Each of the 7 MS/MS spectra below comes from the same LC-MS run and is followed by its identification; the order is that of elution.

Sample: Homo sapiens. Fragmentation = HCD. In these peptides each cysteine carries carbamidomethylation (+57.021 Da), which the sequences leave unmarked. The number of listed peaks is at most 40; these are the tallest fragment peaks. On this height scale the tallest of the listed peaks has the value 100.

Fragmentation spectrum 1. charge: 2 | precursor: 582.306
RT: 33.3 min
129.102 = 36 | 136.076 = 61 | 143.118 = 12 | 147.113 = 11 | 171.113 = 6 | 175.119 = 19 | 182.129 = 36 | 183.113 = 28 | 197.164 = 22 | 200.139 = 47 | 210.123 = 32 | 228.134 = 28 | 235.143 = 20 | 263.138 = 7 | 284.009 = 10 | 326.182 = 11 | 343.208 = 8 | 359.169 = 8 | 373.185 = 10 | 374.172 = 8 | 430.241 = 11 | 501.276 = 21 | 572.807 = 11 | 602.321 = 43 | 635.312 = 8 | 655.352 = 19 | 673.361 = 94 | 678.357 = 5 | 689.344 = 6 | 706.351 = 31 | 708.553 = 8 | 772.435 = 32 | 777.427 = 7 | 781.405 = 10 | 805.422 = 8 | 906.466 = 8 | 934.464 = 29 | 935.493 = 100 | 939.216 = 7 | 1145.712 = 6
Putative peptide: QVYVATASPAR picked at isotope +1
Match probability: 85%
Alternative assignments: Q(deam)VYVATASPAR [5%]
From protein: Omega-amidase NIT2 (NIT2, Q9NQR4)
Residues whose order the peaks leave open: Q1-V2, P9-A10
Peak labels for the first candidate:
m/z 136.076: Y immonium
m/z 143.118: int VA-CO
m/z 171.113: int VA
m/z 175.119: y1
m/z 200.139: a2
m/z 210.123: b2-H2O
m/z 228.134: b2
m/z 235.143: int VY-CO
m/z 263.138: int VY
m/z 326.182: y3-NH3
m/z 343.208: y3
m/z 373.185: b3-H2O
m/z 374.172: b3-NH3
m/z 430.241: y4
m/z 501.276: y5
m/z 572.807: prec-H2O^2
m/z 602.321: y6
m/z 655.352: y7-H2O
m/z 673.361: y7
m/z 772.435: y8
m/z 935.493: y9

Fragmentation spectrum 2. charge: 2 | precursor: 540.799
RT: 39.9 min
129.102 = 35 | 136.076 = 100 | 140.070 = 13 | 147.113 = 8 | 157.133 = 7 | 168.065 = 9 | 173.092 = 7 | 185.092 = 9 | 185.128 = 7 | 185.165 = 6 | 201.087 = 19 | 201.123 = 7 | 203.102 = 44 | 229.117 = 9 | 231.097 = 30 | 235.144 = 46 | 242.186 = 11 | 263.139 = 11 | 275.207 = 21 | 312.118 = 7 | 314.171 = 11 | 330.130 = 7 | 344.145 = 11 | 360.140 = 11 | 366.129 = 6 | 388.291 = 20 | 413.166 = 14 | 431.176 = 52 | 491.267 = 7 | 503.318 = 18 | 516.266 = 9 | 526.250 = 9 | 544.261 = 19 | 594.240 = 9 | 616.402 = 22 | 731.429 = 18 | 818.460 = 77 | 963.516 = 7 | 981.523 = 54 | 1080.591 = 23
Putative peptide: VYSDIDLKK
Match probability: 99%
From protein: Omega-amidase NIT2 (NIT2, Q9NQR4)
Residues whose order the peaks leave open: none
Peak labels:
m/z 129.102: y1-H2O
m/z 136.076: Y immonium
m/z 147.113: y1
m/z 201.123: int DI-CO
m/z 229.117: int DI
m/z 235.144: a2
m/z 242.186: int LK
m/z 263.139: b2
m/z 275.207: y2
m/z 344.145: int DID
m/z 366.129: int YSD
m/z 388.291: y3
m/z 431.176: int SDID
m/z 491.267: y8^2
m/z 503.318: y4
m/z 616.402: y5
m/z 731.429: y6
m/z 818.460: y7
m/z 963.516: y8-H2O
m/z 981.523: y8
m/z 1080.591: prec

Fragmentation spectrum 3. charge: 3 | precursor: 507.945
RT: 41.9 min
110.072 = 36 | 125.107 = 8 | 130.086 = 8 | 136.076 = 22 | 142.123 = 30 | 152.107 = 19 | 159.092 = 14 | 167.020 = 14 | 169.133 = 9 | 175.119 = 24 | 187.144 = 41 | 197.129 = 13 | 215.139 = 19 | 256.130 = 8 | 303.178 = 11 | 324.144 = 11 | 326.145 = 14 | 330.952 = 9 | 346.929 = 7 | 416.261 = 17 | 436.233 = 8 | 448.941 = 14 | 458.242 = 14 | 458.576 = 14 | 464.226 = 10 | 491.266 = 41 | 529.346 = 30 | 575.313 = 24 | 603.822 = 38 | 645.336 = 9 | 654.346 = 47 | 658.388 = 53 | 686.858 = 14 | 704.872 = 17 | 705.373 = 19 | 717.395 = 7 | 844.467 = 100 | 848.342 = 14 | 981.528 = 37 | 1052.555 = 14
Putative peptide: LTTGPAHWELLQR
Match probability: 99%
From protein: Omega-amidase NIT2 (NIT2, Q9NQR4)
Residues whose order the peaks leave open: none
Peak labels:
m/z 110.072: H immonium
m/z 159.092: W immonium
m/z 175.119: y1
m/z 187.144: a2
m/z 197.129: b2-H2O
m/z 215.139: b2
m/z 256.130: int TGP
m/z 303.178: y2
m/z 324.144: int HW
m/z 416.261: y3
m/z 491.266: y7^2
m/z 529.346: y4
m/z 575.313: y9^2
m/z 603.822: y10^2
m/z 645.336: y11-H2O^2
m/z 654.346: y11^2
m/z 658.388: y5
m/z 704.872: y12^2
m/z 705.373: y12^2 iso1
m/z 844.467: y6
m/z 981.528: y7
m/z 1052.555: y8

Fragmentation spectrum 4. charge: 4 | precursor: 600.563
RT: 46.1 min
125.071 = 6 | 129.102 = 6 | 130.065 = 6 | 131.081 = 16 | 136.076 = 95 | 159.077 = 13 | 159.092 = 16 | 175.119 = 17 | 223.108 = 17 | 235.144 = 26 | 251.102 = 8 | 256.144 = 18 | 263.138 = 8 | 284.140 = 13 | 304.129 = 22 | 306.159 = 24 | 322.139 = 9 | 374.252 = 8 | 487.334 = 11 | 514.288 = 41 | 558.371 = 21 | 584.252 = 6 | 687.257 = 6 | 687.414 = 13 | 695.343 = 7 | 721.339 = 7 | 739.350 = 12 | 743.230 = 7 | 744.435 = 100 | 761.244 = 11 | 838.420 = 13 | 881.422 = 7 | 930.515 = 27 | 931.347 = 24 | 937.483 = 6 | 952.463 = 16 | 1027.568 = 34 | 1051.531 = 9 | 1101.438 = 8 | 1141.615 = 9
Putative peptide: ASYVAWGHSTVVNPWGEVLAKAG
Match probability: 90%
From protein: Omega-amidase NIT2 (NIT2, Q9NQR4)
Residues whose order the peaks leave open: A1-S2, V4-V12, V18-G23
Peak labels:
m/z 131.081: a2
m/z 136.076: Y immonium
m/z 159.077: b2
m/z 159.092: W immonium
m/z 284.140: int PW
m/z 304.129: b3-H2O
m/z 322.139: b3
m/z 514.288: y10^2
m/z 558.371: y6
m/z 687.414: y7
m/z 744.435: y8
m/z 930.515: y9
m/z 1027.568: y10
m/z 1141.615: y11

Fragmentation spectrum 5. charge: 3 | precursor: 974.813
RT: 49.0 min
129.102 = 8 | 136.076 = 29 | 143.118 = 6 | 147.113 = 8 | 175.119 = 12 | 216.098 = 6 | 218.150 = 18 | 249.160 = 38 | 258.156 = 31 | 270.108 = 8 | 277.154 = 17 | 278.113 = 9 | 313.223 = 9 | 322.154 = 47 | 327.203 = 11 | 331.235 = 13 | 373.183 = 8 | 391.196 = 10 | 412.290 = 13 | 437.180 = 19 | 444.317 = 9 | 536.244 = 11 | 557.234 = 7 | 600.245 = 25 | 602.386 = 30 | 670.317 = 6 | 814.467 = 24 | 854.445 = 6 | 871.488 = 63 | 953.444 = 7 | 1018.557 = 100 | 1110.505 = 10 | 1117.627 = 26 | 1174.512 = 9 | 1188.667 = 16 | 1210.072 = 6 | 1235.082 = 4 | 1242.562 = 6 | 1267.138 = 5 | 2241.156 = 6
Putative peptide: (ac)-GGSIPEEDAGKLYNTCAVFGPDGTLLAK
Match probability: 90%
From protein: Omega-amidase NIT2 (NIT2, Q9NQR4)
Residues whose order the peaks leave open: G1-C16, P21-D22, G23-T24
Peak labels:
m/z 129.102: y1-H2O
m/z 136.076: Y immonium
m/z 147.113: y1
m/z 216.098: a3
m/z 218.150: y2
m/z 249.160: int LY-CO
m/z 270.108: int GPD
m/z 277.154: int LY
m/z 278.113: int YN
m/z 313.223: y3-H2O
m/z 331.235: y3
m/z 391.196: int LYN
m/z 444.317: y4
m/z 602.386: y6
m/z 814.467: y8
m/z 871.488: y9
m/z 1018.557: y10
m/z 1117.627: y11
m/z 1188.667: y12

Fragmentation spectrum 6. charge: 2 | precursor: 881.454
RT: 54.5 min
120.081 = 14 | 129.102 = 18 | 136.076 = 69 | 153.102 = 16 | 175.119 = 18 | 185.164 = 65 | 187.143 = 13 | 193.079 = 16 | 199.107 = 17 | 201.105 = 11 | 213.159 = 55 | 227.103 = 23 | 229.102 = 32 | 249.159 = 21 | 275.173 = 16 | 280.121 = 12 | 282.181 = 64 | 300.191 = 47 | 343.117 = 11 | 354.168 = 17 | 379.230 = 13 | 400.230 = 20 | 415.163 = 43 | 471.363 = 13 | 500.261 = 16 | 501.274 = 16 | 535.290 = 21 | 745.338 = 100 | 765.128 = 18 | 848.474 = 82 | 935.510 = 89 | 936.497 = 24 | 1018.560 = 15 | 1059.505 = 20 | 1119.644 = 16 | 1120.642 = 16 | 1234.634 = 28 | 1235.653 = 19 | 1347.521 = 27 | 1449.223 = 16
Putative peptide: PMADLDALSPIHTPQR
Match probability: 99%
From protein: TOM1-like protein 2 (TOM1L2, Q6ZVM7)
Residues whose order the peaks leave open: P1-M2, A3-D4, A7-L8, P10-H12, P14-Q15
Peak labels:
m/z 175.119: y1
m/z 201.105: a2
m/z 229.102: b2
m/z 400.230: y3
m/z 415.163: b4
m/z 501.274: y4
m/z 848.474: y7
m/z 935.510: y8
m/z 1119.644: y10
m/z 1120.642: y10 iso1
m/z 1234.634: y11

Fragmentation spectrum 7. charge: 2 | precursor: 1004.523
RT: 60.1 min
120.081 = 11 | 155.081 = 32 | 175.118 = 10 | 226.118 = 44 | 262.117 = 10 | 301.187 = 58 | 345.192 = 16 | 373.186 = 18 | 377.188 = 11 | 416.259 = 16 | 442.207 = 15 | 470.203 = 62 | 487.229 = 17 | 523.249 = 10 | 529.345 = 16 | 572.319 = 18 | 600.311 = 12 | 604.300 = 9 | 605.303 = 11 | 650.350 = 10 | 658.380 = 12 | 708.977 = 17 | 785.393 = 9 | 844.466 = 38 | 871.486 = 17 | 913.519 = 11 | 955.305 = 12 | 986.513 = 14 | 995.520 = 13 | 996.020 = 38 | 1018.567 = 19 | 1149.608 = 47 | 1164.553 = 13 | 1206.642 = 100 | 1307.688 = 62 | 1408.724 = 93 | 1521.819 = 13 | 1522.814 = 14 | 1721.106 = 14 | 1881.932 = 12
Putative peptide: PGAFNLTTGPAHWELLQR
Match probability: 99%
From protein: Omega-amidase NIT2 (NIT2, Q9NQR4)
Residues whose order the peaks leave open: P1-G2, P10-H12, L16-Q17
Peak labels:
m/z 120.081: F immonium
m/z 155.081: b2
m/z 175.118: y1
m/z 226.118: b3
m/z 262.117: int FN
m/z 345.192: a4
m/z 373.186: b4
m/z 416.259: y3
m/z 470.203: b5-NH3
m/z 487.229: b5
m/z 529.345: y4
m/z 572.319: a6
m/z 600.311: b6
m/z 658.380: y5
m/z 785.393: b8-NH3
m/z 844.466: y6
m/z 995.520: prec-H2O^2
m/z 996.020: prec-NH3^2
m/z 1149.608: y9
m/z 1206.642: y10
m/z 1307.688: y11
m/z 1408.724: y12
m/z 1521.819: y13
m/z 1522.814: y13 iso1